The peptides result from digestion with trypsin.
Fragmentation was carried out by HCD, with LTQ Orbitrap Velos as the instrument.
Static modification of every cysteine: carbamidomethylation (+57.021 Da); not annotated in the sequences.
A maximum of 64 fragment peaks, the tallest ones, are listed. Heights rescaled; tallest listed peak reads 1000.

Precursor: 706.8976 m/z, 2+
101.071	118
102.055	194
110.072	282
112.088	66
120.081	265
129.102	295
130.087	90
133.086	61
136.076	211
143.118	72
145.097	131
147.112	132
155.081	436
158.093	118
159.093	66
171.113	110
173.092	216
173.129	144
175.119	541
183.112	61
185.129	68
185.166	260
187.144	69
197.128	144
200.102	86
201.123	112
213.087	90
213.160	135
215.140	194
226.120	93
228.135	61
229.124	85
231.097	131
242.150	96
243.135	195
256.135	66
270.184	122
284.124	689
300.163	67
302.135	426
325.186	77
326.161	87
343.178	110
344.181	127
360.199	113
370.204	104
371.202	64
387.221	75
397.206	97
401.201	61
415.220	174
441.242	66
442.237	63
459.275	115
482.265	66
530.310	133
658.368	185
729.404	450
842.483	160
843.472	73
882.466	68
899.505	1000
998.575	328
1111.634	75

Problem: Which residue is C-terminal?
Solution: R = arginine.

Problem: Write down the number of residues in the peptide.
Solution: Number of residues: 14.

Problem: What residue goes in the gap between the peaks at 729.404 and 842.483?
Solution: The residue matching the gap of 113.079 is leucine or isoleucine (L/I), residue mass 113.084.

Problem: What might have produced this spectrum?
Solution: ATELVGLAQAVNAR
ID confidence: almost certain, 99%

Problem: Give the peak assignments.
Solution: imm. Q (101.071); imm. E (102.055); imm. R-NH3 (112.088); int. GL-CO (143.118); a2 (145.097); b2-H2O (155.081); y1-NH3 (158.093); int. GL (171.113); b2 (173.092); y1 (175.119); int. LA (185.129); int. LV-CO (185.166); int. AQ (200.102); int. TE-H2O (213.087); int. LV (213.160); int. EL-CO (215.140); int. TE (231.097); int. GLA (242.150); int. EL (243.135); int. LVG (270.184); b3-H2O (284.124); b3 (302.135); int. TEL (344.181); y3 (360.199); b4-H2O (397.206); b4 (415.220); y4-NH3 (442.237); y4 (459.275); y5 (530.310); y6 (658.368); y7 (729.404); y8 (842.483); y9 (899.505); y10 (998.575)